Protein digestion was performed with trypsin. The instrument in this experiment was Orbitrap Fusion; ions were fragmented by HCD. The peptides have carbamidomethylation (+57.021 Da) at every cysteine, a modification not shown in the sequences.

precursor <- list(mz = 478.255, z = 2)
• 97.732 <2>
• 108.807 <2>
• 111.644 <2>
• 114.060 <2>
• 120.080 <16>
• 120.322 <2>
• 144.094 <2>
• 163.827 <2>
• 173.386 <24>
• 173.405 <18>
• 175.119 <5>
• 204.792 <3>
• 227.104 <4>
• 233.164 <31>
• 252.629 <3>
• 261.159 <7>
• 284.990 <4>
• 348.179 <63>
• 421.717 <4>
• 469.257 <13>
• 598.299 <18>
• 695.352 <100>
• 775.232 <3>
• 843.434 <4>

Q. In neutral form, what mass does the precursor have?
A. By the relation M = (m/z − 1.00728) × 2, M is 954.495 Da.

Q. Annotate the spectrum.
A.
y5: 695.352
y5++: 348.179
a2: 233.164
y4: 598.299
Imm-F: 120.080
y3: 469.257
b2: 261.159
y1: 175.119
y6++: 421.717
int. PE: 227.104

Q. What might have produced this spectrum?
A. IFPEFFR, probability 0.99

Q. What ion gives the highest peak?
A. At m/z 695.352 the ion is y5, which denotes the last 5 residues (PEFFR), charge 1+.

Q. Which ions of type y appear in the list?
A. y1, y3, y4, y5 and y6.